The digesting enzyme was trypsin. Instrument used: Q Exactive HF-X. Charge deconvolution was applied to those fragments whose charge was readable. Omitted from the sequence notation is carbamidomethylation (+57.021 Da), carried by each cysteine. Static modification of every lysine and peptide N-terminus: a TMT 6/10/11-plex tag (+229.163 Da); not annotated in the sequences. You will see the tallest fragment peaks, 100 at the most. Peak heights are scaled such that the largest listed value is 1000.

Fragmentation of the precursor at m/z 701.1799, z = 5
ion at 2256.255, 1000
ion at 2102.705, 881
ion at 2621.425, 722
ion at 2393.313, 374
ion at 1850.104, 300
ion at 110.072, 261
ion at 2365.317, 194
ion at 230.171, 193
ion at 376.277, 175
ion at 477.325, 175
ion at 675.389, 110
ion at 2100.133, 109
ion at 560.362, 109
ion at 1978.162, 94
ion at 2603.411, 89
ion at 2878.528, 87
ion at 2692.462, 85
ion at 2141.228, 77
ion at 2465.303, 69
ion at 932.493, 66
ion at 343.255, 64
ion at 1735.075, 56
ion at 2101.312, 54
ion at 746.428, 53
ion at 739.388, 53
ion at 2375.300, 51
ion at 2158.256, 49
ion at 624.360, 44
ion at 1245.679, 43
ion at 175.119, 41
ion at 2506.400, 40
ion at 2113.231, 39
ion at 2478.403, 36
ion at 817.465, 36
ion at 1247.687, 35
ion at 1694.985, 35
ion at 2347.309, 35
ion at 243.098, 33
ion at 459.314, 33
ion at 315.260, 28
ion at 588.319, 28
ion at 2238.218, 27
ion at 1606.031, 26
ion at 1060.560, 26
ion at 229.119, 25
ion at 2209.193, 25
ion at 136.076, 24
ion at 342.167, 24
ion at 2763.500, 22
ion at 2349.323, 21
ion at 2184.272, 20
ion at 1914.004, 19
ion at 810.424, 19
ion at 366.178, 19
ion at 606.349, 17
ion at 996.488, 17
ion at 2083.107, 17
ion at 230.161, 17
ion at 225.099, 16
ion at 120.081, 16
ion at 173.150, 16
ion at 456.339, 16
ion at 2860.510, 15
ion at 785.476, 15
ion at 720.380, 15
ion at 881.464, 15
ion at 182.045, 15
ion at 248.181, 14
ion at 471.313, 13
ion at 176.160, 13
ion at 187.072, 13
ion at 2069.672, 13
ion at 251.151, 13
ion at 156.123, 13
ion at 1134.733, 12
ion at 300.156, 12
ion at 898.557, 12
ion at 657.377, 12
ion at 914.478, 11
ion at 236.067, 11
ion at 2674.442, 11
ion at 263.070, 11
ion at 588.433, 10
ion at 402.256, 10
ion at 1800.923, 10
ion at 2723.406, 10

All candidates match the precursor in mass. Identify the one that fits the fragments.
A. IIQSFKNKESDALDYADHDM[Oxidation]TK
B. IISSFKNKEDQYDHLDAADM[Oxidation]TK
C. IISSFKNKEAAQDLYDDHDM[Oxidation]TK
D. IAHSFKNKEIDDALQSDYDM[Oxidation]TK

Candidate B.

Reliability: near certain, 99%
Annotated peaks: 110.07 is immonium H | 120.08 is immonium F | 136.08 is immonium Y | 187.07 is int. DA | 229.12 is int. LD | 230.16 is y2-H2O++ | 230.17 is tag ion | 251.15 is int. HL | 263.07 is int. DM[Oxidation] | 300.16 is int. LDA | 315.26 is a1 | 343.26 is b1 | 366.18 is int. DHL | 376.28 is y1 | 456.34 is b2 | 459.31 is y2-H2O | 477.33 is y2 | 560.36 is y3-CH4SO | 606.35 is y3-H2O | 624.36 is y3 | 675.39 is y4-CH4SO | 739.39 is y4 | 746.43 is y5-CH4SO | 810.42 is y5 | 817.47 is y6-CH4SO | 881.46 is y6 | 932.49 is y7-CH4SO | 996.49 is y7 | 1134.73 is b6 | 1606.03 is b8 | 1735.08 is b9 | 1850.10 is b10 | 1978.16 is b11 | 2113.23 is a12 | 2141.23 is b12 | 2256.26 is b13 | 2365.32 is a14 | 2375.30 is b14-H2O | 2393.31 is b14 | 2478.40 is a15 | 2506.40 is b15 | 2603.41 is b16-H2O | 2621.43 is b16 | 2674.44 is b17-H2O | 2692.46 is b17 | 2763.50 is b18 | 2860.51 is b19-H2O | 2878.53 is b19